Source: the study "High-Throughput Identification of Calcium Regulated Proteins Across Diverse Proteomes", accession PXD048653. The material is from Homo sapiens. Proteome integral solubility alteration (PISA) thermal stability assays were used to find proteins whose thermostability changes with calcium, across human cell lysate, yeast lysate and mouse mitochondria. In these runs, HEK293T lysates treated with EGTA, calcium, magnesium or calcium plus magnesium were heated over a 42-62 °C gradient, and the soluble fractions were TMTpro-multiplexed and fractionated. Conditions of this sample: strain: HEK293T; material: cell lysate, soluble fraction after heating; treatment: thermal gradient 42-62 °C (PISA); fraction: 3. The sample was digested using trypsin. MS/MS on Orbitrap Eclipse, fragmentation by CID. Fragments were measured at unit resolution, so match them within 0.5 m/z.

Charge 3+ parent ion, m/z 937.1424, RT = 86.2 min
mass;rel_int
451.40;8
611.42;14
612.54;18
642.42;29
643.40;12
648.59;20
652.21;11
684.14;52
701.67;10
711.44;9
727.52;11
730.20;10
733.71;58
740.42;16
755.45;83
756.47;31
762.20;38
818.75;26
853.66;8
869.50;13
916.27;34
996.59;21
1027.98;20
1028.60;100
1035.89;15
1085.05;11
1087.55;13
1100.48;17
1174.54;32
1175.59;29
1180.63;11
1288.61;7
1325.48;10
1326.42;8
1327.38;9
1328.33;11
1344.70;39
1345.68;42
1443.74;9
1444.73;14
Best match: (tmtpro)-EAHLPPGAM(ox)AAVGLSW(diox)EEC(cam)K(tmtpro) (confidence 0.65) / (tmtpro)-EAHLPP(ox)GAMAAVGLSW(diox)EEC(cam)K(tmtpro) (confidence 0.25)
Source protein: Fatty acid synthase (FASN, P49327)
Position in protein: 612-631
Taxon: Homo sapiens
Observed mass: 2808.405 Da
Labelled peaks under the best match:
- 451.40: y1+
- 611.42: y2+
- 740.42: y3+
- 869.50: y4+
- 1087.55: y5+
- 1174.54: y6+
- 1344.70: y8+
- 1443.74: y9+
- 1027.98: y16++
- 642.42: b3+
- 755.45: b4+
- 648.59: b10++
- 684.14: b11++
- 733.71: b12++
- 762.20: b13++
- 818.75: b14++
- 1035.89: b17++
- 1100.48: b18++
- 727.52: a4+
- 643.40: b3+ isotope
- 756.47: b4+ isotope
- 1175.59: y6+ isotope